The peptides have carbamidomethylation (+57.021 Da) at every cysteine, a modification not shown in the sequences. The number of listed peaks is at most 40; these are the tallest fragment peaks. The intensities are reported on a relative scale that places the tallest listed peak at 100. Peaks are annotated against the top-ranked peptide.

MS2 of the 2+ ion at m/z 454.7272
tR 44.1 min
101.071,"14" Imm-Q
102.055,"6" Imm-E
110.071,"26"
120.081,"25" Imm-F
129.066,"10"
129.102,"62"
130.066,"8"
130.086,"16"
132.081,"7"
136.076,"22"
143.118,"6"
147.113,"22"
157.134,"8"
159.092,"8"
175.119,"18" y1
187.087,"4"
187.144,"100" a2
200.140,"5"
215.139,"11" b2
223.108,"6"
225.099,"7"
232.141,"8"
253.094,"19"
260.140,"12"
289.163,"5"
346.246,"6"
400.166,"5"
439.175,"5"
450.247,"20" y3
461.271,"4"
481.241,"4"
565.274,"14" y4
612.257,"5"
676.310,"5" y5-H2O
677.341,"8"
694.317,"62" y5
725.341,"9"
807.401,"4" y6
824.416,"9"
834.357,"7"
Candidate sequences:
#1 TIEDFQR 99%
Modifications: none
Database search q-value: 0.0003
Order not shown by the fragments: F5-Q6

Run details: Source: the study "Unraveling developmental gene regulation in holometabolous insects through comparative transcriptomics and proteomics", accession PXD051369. The biological material was derived from Bombyx mori. Cryo-milled whole animals lysed in LDS/DTT, short NuPAGE gel run, in-gel trypsin digestion, C18 StageTips; 50 cm C18 nanoLC, Orbitrap Exploris 480, positive mode, top-20 DDA; MaxQuant LFQ. The proteins underwent trypsin digestion. Acquisition details: instrument Orbitrap Exploris 480, fragmentation HCD.